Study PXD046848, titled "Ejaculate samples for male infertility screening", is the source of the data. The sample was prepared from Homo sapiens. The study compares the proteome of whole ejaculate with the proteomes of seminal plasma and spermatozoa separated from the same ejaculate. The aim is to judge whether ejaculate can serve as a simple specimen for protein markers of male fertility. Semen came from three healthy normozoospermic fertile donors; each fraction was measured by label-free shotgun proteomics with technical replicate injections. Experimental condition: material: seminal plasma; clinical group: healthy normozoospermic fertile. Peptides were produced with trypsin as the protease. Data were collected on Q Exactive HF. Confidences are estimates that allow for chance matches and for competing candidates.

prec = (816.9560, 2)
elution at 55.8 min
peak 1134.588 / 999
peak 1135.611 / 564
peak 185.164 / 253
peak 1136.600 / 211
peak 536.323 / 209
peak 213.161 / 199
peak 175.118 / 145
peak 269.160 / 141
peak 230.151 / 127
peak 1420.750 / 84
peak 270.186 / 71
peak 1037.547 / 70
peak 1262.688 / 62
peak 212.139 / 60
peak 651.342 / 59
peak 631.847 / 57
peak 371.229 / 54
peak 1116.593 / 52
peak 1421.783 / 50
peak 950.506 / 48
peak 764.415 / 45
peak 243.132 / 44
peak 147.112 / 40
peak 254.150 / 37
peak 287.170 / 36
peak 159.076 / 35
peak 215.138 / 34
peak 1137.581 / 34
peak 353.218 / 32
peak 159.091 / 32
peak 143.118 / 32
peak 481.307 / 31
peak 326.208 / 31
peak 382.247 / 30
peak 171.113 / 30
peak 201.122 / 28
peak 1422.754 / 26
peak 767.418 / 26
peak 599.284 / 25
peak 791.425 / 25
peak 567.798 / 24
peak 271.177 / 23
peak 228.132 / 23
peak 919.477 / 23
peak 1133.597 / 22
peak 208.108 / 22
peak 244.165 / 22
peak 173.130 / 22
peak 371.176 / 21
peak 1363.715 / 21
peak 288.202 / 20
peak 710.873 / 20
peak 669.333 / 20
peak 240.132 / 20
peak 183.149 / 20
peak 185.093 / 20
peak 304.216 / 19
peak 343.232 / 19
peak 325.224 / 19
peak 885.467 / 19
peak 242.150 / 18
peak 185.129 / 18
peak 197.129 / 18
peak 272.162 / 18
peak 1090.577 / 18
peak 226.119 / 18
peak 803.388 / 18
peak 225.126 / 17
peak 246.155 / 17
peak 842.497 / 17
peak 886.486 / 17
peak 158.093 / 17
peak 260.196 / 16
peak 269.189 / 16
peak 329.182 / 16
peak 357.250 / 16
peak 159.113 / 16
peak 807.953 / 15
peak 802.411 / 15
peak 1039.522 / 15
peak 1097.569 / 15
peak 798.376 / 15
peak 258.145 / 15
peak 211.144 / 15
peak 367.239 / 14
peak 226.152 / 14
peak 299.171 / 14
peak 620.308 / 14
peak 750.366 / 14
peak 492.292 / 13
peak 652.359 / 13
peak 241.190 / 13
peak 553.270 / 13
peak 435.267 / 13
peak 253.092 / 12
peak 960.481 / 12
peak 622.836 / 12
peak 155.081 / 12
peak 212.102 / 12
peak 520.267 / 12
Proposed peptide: VLGTKPSWIDTFIR (99%)
Mods: none
Mass error: -3.7 ppm
Bond coverage: 13 of 13
Organism: Homo sapiens
Explained peaks:
175.118	y1 +R
288.202	y2 +I
435.267	y3 +F
536.323	y4 +T
651.342	y5 +D
764.415	y6 +I
950.506	y7 +W
1037.547	y8 +S
1134.588	y9 +P
567.798	y9++
1262.688	y10 +K
631.847	y10++
1363.715	y11 +T
1420.750	y12 +G
710.873	y12++
767.418	y13++ +L
213.161	b2 +VL
270.186	b3 +G
371.229	b4 +T
158.093	y1-NH3
271.177	y2-NH3
1116.593	y9-H2O
622.836	y10-H2O++
353.218	b4-H2O
481.307	b5-H2O
185.164	a2
343.232	a4
807.953	precursor-H2O++
143.118	internal-LG-CO
159.076	internal-GT
171.113	internal-LG
185.093	internal-PS
212.139	internal-TK-H2O
226.152	internal-KP
230.151	internal-TK
269.160	internal-GTK-H2O
287.170	internal-GTK
599.284	internal-PSWID
159.091	W immonium